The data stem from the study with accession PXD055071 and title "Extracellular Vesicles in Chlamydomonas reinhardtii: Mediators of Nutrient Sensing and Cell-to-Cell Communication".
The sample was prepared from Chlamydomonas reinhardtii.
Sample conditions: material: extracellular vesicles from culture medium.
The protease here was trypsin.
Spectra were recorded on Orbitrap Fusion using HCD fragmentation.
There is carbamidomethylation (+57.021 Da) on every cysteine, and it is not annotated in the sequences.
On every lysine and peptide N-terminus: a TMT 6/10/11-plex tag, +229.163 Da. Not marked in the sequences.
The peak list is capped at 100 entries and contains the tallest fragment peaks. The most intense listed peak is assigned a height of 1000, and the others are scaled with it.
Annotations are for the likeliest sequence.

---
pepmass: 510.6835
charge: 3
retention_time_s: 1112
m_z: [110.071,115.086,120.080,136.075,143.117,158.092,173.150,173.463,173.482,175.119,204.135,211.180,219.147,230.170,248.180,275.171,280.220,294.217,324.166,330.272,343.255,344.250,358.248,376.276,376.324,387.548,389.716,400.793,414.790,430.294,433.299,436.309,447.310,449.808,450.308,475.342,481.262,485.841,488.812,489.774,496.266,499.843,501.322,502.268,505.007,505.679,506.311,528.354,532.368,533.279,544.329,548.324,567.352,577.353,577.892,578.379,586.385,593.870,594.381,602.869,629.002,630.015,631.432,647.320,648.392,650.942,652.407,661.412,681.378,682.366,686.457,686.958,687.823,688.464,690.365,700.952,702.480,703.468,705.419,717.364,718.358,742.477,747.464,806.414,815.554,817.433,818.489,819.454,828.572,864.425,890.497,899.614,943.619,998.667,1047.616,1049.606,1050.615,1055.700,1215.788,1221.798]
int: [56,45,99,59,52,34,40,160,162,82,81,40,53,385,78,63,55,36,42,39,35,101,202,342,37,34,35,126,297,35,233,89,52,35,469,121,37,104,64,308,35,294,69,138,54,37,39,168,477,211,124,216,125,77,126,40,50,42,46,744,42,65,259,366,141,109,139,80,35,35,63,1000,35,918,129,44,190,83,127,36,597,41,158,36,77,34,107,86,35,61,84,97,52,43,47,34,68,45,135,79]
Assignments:
376.276	y1 +K
475.342	y2 +V
532.368	y3 +G
631.432	y4 +V
702.480	y5 +A
815.554	y6 +L
943.619	y8 +GA
294.217	b1²⁺ +K
358.248	b3²⁺ +GA
828.572	b4 +L
414.790	b4²⁺
899.614	b5 +A
450.308	b5²⁺
998.667	b6 +V
499.843	b6²⁺
1055.700	b7 +G
528.354	b7²⁺
577.892	b8²⁺ +V
505.007	p-NH3³⁺
230.170	tag ion
Suggested sequence: KGALAVGVK
P(correct): 99%
PTMs: only the fixed ones
Elemental formula: C62[13C]12H131N14[15N]3O16
Precursor error: +0.9 ppm
Intensity explained: 28%
Bond coverage: 7 of 8
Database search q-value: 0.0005
Protein: Proteasome subunit alpha type (CHLRE_01g030850v5, A8HQI6)
Protein's organism: Chlamydomonas reinhardtii
Observed mass: 1529.029 Da
Residues the ladder does not order: G2-A3